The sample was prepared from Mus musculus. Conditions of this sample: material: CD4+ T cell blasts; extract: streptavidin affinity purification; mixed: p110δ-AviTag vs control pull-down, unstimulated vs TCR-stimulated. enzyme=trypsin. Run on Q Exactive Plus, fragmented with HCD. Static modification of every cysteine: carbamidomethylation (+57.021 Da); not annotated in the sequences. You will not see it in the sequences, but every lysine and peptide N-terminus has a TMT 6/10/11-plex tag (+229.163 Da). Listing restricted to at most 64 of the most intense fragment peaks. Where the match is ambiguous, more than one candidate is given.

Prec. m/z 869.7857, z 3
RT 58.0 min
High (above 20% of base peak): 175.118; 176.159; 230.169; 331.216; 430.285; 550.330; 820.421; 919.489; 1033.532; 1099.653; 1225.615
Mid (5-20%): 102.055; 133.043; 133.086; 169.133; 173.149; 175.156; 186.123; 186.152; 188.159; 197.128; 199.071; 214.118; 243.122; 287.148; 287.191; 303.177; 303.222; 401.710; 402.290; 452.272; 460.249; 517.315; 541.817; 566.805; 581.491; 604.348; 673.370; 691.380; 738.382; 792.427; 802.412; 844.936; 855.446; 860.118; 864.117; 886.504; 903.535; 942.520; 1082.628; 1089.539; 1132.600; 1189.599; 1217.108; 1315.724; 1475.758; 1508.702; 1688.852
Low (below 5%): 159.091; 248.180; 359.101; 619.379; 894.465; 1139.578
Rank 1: unassigned
Measured neutral mass: 2606.335 Da